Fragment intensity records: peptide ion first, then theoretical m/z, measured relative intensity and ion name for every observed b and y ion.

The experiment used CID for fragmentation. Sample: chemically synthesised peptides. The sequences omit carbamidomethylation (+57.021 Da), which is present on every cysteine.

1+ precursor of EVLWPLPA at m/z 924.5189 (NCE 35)
```
(300.192,5) (y3)
(342.202,4) (b3)
(397.245,72) (y4)
(528.282,25) (b4)
(583.324,32) (y5)
(625.334,5) (b5)
(696.408,10) (y6)
(738.419,100) (b6)
(835.471,3) (b7)
```

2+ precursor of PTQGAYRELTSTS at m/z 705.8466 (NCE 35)
```
(207.098,3) (y2)
(294.130,5) (y3)
(327.166,26) (b3)
(384.188,10) (b4)
(387.698,3) (b7++)
(395.177,10) (y4)
(397.206,2) (y7++)
(452.220,7) (b8++)
(455.225,10) (b5)
(478.738,3) (y8++)
(508.261,16) (y5)
(514.256,5) (y9++)
(542.767,5) (y10++)
(559.285,67) (b10++)
(602.801,43) (b11++)
(606.796,22) (y11++)
(618.288,16) (b6)
(637.304,7) (y6)
(653.325,48) (b12++)
(657.320,17) (y12++)
(774.389,22) (b7)
(793.405,24) (y7)
(903.432,22) (b8)
(956.468,50) (y8)
(1016.516,100) (b9)
(1027.505,16) (y9)
(1084.527,62) (y10)
(1117.564,59) (b10)
(1204.596,19) (b11)
(1212.585,24) (y11)
(1313.633,7) (y12)
```

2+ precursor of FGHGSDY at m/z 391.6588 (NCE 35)
```
(182.081,60) (y1)
(297.108,10) (y2)
(301.122,14) (b6++)
(342.156,8) (b3)
(399.178,3) (b4)
(441.162,2) (y4)
(486.210,11) (b5)
(601.237,100) (b6)
(635.242,6) (y6)
```

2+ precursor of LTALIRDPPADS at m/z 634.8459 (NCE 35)
```
(215.139,1) (b2)
(221.077,4) (y2)
(286.176,8) (b3)
(389.167,14) (y4)
(399.260,10) (b4)
(440.766,2) (b8++)
(486.219,93) (y5)
(489.293,5) (b9++)
(492.261,2) (y9++)
(512.344,13) (b5)
(524.811,12) (b10++)
(527.780,1) (y10++)
(578.304,9) (y11++)
(582.325,46) (b11++)
(601.246,39) (y6)
(668.445,64) (b6)
(757.348,44) (y7)
(783.472,100) (b7)
(870.432,37) (y8)
(880.525,25) (b8)
(983.516,12) (y9)
(1048.615,17) (b10)
```